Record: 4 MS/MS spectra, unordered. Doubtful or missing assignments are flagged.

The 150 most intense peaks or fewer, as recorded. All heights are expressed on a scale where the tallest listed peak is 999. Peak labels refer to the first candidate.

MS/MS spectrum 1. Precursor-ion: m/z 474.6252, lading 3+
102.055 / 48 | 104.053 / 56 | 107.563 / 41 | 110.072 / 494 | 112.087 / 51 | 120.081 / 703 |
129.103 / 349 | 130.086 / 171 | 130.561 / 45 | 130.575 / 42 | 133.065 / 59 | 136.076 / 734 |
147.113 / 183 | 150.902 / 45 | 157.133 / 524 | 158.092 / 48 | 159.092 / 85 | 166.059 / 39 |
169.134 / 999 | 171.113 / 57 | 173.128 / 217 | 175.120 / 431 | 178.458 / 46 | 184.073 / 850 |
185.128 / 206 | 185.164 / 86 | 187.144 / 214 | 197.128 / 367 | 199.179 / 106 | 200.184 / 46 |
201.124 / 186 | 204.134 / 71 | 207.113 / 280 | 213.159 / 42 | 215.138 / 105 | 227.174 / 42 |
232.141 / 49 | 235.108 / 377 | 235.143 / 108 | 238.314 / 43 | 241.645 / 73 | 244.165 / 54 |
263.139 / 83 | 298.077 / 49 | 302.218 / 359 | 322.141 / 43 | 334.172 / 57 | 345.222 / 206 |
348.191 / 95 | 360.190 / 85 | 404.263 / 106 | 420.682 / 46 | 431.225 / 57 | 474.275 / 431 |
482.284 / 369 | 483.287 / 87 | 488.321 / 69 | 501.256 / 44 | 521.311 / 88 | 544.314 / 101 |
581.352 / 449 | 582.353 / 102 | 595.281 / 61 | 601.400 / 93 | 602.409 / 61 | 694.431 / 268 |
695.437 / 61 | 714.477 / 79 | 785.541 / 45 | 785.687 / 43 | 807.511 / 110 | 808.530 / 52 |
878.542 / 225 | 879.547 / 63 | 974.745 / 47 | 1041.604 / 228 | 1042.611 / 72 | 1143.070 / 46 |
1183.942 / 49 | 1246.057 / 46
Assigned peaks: 110.072 is Imm-H, 112.087 is Imm-R-NH3, 136.076 is Imm-Y, 157.133 is a2, 158.092 is y1-NH3, 175.120 is y1, 185.128 is b2, 232.141 is y2, 241.645 is y4++, 345.222 is y3, 348.191 is YAL internal, 360.190 is PVY internal, 404.263 is y7++, 431.225 is PVYA internal, 482.284 is y4, 483.287 is y4 M+1, 521.311 is y9++, 544.314 is b5, 581.352 is y5, 582.353 is y5 M+1, 694.431 is y6, 695.437 is y6 M+1, 807.511 is y7, 878.542 is y8, 879.547 is y8 M+1, 1041.604 is y9, 1042.611 is y9 M+1
Best hit: ALPVYALLVHLGR - 99%
Calculated mass: 1420.8555 Da
Bond coverage: 10 of 12
Protein match: Tyrosine decarboxylase (NCU01147, F5HAE7)
Observed mass: 1420.854 Da

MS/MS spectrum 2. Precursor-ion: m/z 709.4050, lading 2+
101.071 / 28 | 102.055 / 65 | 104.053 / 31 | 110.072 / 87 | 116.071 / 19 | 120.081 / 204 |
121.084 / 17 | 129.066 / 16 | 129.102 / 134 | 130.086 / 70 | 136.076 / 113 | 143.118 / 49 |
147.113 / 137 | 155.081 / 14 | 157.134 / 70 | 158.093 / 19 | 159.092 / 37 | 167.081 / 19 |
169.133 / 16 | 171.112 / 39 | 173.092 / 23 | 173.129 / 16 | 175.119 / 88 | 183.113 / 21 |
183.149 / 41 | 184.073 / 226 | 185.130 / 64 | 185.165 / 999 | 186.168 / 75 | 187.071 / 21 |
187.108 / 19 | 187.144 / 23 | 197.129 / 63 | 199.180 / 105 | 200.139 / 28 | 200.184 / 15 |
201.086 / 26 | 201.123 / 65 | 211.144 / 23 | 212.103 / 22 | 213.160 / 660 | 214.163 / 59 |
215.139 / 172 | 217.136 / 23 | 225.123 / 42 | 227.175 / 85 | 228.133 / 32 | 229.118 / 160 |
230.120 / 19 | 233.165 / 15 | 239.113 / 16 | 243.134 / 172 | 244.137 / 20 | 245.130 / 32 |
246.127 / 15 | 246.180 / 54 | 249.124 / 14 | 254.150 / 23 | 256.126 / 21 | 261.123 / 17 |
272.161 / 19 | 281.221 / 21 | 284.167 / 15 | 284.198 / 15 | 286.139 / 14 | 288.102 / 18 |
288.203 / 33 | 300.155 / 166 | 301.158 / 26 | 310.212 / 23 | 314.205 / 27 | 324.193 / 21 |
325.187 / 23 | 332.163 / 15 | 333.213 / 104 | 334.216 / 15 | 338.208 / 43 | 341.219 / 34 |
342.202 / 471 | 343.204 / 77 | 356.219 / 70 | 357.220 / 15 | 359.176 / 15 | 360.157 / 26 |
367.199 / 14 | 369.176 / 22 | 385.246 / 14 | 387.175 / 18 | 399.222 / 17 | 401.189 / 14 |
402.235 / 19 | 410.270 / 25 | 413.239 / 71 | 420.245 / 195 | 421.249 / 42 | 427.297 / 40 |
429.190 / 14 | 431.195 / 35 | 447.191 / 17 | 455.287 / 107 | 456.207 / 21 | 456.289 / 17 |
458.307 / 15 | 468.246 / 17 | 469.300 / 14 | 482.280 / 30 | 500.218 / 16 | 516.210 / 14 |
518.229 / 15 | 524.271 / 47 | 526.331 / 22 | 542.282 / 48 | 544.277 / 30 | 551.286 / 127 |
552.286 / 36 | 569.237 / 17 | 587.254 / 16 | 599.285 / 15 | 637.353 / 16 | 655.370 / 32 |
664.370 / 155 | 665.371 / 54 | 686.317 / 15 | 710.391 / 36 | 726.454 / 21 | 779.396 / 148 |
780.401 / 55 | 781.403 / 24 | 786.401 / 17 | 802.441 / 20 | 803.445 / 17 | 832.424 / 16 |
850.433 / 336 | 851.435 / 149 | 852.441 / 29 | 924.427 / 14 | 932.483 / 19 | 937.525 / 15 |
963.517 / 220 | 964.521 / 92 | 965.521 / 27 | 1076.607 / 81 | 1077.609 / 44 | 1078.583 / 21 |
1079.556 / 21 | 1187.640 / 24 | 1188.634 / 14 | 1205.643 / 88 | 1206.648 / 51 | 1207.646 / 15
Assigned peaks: 102.055 is Imm-E, 104.053 is Imm-M, 129.102 is y1-H2O, 130.086 is y1-NH3, 147.113 is y1, 157.134 is IA-CO internal, 185.130 is IA internal, 185.165 is a2, 186.168 is a2 M+1, 187.071 is AD internal, 187.108 is SV internal, 199.180 is LI-CO internal, 200.184 is LI-CO internal M+1, 201.123 is VE-CO internal, 213.160 is b2, 214.163 is b2 M+1, 215.139 is EL-CO internal, 217.136 is LM-CO internal, 225.123 is EL-H2O internal, 227.175 is LI internal, 229.118 is VE internal, 230.120 is VE internal M+1, 243.134 is EL internal, 244.137 is EL internal M+1, 245.130 is LM internal, 246.180 is y2, 300.155 is IAD internal, 301.158 is IAD internal M+1, 314.205 is a3, 324.193 is b3-H2O, 332.163 is LMS internal, 333.213 is y3, 334.216 is y3 M+1, 338.208 is ELI-H2O internal, 342.202 is b3, 343.204 is b3 M+1, 356.219 is ELI internal, 357.220 is ELI internal M+1, 360.157 is DLM internal, 402.235 is y4-H2O, 413.239 is LIAD internal, 420.245 is y4, 421.249 is y4 M+1, 431.195 is ADLM internal, 447.191 is DLMS internal, 455.287 is b4, 456.289 is b4 M+1, 551.286 is y5, 552.286 is y5 M+1, 664.370 is y6, 665.371 is y6 M+1, 779.396 is y7, 780.401 is y7 M+1, 781.403 is y7 M+2, 832.424 is y8-H2O, 850.433 is y8, 851.435 is y8 M+1, 852.441 is y8 M+2, 963.517 is y9, 964.521 is y9 M+1, 965.521 is y9 M+2, 1076.607 is y10, 1077.609 is y10 M+1, 1187.640 is y11-H2O, 1188.634 is y11-H2O M+1, 1205.643 is y11, 1206.648 is y11 M+1, 1207.646 is y11 M+2
Best hit: LVELIADLMSSVK - 99%
Calculated mass: 1416.7898 Da
Bond coverage: 11 of 12
Protein match: COP9 signalosome complex subunit 6 (csn-6, Q7S8C8)
Observed mass: 1416.795 Da

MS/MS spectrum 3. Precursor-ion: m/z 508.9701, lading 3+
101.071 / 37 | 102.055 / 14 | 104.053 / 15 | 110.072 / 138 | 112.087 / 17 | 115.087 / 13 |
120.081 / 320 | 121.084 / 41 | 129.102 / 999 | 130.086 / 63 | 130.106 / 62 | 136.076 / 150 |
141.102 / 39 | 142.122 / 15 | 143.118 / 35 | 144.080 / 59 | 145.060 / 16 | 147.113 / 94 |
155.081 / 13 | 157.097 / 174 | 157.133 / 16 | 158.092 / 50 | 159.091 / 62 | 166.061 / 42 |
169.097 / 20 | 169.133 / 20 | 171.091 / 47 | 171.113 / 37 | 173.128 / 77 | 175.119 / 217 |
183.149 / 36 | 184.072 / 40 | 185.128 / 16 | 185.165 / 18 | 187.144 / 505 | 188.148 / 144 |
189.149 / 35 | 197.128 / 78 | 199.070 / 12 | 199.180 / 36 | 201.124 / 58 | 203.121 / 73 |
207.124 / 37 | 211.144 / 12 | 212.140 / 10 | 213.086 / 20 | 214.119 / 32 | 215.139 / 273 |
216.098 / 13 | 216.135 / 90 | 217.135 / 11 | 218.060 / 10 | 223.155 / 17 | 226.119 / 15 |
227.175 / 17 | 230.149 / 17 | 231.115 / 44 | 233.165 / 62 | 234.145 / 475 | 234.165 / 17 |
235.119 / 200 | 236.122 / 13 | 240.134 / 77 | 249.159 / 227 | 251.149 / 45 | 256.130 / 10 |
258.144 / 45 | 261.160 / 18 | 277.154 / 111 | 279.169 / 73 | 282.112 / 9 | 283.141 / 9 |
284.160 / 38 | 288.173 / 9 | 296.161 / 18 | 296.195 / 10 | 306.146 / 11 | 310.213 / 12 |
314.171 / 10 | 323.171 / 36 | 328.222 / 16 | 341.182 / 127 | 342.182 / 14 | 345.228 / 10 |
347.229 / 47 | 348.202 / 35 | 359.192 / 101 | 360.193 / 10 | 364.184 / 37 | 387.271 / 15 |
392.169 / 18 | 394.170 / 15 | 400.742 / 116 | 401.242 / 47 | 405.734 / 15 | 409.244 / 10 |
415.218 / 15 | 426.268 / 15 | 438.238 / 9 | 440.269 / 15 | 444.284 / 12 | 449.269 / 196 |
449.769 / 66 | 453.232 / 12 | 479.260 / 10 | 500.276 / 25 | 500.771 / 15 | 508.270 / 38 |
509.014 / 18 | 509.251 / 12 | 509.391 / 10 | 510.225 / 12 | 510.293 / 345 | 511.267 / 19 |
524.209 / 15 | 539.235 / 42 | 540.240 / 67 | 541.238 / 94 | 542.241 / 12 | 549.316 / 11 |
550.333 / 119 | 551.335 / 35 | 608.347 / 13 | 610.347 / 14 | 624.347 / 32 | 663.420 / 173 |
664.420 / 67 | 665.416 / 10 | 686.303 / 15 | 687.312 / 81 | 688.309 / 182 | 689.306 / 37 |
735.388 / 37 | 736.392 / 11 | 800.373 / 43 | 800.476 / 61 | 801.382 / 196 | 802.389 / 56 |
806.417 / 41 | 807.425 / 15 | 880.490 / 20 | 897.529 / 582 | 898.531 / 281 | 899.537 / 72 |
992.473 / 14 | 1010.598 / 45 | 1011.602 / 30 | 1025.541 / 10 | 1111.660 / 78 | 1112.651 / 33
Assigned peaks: 110.072 is Imm-H, 112.087 is Imm-R-NH3, 129.102 is a2, 130.106 is a2 M+1, 136.076 is Imm-Y, 157.097 is b2, 158.092 is y1-NH3, 175.119 is y1, 214.119 is b3, 240.134 is GSI-H2O internal, 258.144 is GSI internal, 283.141 is b4-H2O, 310.213 is ITL-H2O internal, 328.222 is ITL internal, 348.202 is LPH internal, 359.192 is GSIT internal, 360.193 is GSIT internal M+1, 387.271 is y3, 400.742 is y6++, 401.242 is y6++ M+1, 449.269 is y7++, 449.769 is y7++ M+1, 511.267 is PHLY internal, 550.333 is y4, 551.335 is y4 M+1, 624.347 is PHLYI internal, 663.420 is y5, 664.420 is y5 M+1, 800.476 is y6, 897.529 is y7, 898.531 is y7 M+1, 899.537 is y7 M+2, 1111.660 is y9
Best hit: GVGSITLPHLYIVR - 99%
Calculated mass: 1523.8824 Da
Bond coverage: 9 of 13
Protein match: Protein transport protein sec24 (sec24, Q7S4P3)
Observed mass: 1523.888 Da

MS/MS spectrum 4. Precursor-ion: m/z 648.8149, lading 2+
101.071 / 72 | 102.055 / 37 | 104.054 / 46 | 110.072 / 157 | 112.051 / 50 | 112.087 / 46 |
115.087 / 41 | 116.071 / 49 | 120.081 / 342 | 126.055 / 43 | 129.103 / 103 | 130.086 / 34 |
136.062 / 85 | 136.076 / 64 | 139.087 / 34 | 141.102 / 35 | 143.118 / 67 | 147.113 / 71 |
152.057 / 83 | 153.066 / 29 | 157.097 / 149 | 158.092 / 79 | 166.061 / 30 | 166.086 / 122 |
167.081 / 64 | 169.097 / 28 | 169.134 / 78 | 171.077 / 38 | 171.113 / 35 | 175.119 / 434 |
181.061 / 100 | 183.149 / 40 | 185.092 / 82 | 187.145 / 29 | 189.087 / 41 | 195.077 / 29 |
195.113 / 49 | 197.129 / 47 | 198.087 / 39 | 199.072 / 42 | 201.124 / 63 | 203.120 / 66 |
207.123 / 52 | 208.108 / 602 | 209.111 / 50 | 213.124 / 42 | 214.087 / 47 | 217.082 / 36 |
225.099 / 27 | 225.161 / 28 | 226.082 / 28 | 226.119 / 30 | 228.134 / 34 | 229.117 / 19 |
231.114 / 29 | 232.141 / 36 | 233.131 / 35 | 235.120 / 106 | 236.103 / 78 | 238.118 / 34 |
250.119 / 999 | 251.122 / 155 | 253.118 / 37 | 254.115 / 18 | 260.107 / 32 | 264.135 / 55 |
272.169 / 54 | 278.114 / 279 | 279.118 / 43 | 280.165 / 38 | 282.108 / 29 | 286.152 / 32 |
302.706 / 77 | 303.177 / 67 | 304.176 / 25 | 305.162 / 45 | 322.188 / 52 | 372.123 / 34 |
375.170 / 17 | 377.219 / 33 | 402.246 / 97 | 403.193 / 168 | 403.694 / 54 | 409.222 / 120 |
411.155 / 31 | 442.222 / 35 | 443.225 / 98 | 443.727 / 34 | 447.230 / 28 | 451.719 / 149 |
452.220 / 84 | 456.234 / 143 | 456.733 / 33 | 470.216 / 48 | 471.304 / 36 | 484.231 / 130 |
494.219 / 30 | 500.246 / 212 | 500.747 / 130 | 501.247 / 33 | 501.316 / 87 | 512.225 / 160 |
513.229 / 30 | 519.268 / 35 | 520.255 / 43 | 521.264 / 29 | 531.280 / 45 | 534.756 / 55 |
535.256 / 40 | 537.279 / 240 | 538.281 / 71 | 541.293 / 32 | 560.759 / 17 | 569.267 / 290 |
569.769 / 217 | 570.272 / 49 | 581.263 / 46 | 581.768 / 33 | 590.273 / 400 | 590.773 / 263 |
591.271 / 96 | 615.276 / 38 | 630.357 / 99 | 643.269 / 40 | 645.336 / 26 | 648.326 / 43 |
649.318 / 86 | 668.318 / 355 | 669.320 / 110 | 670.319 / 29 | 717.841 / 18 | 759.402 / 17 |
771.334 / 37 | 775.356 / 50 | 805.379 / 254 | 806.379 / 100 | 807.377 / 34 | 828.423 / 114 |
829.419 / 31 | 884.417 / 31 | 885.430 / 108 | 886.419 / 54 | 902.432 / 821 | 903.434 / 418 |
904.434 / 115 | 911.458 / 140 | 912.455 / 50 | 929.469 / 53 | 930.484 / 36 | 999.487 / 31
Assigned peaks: 101.071 is Imm-Q, 102.055 is Imm-E, 112.087 is Imm-R-NH3, 129.103 is a2, 139.087 is b2-H2O, 157.097 is b2, 158.092 is y1-NH3, 175.119 is y1, 286.152 is y2-NH3, 303.177 is y2, 402.246 is y3, 501.316 is y4, 590.273 is y10-H2O++, 590.773 is y10-H2O++ M+1, 591.271 is y10-H2O++ M+2, 630.357 is y5, 759.402 is y6, 828.423 is y7-H3PO4, 829.419 is y7-H3PO4 M+1, 929.469 is y8-H3PO4
Best hit: VGLTS(ph)EEVVQR - 70%; alternatively VGLT(ph)SEEVVQR - 30%
These differ only in where the modification sits.
Protein match: Plasma membrane ATPase (pma-1, P07038)
Observed mass: 1295.615 Da

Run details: The sample analysed here came from Neurospora crassa. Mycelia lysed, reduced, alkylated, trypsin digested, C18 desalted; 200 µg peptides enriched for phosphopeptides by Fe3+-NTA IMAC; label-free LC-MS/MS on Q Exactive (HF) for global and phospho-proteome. Digestion protease: trypsin.